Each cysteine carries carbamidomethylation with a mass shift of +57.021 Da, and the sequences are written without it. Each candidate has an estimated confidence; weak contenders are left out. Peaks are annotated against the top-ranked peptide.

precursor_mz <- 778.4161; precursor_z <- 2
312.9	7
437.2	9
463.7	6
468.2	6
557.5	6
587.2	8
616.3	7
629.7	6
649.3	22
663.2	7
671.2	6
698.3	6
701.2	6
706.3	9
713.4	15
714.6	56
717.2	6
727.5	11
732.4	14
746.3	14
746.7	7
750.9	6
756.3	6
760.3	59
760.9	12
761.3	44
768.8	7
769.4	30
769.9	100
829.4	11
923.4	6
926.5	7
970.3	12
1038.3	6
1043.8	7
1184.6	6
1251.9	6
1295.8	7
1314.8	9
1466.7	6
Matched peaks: {"587.2": "y_10 2+", "629.7": "y_5", "714.6": "y_13 2+", "727.5": "b_7", "769.4": "p-H2O 2+", "829.4": "y_7", "926.5": "y_8-H2O", "1043.8": "y_9", "1184.6": "b_11", "1295.8": "b_12-NH3", "1314.8": "y_12"}
Suggested sequence: QLAAEVDAEKEKPK
Confidence in the match: 99%
Molecular formula: C67H114N18O24
Bond coverage: 7 of 13
Source protein: PDZ domain-containing protein (AB1Y20_020239, A0AB34JUI5)
Protein positions: 187-200
Taxon: Prymnesium parvum
Residues whose order the peaks leave open: V6-D7, A8-E9, K10-E11, K12-K14

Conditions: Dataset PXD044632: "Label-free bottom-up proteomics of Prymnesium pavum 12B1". Sampled organism(s): Prymnesium parvum. The sample: strain: 12B1; material: lyophilized cell pellet; extract: tryptic peptides (urea/SDS lysate). Proteins were subjected to digestion with trypsin. Setup: Orbitrap Fusion, CID. Expect fragment mass errors of up to 0.5 m/z.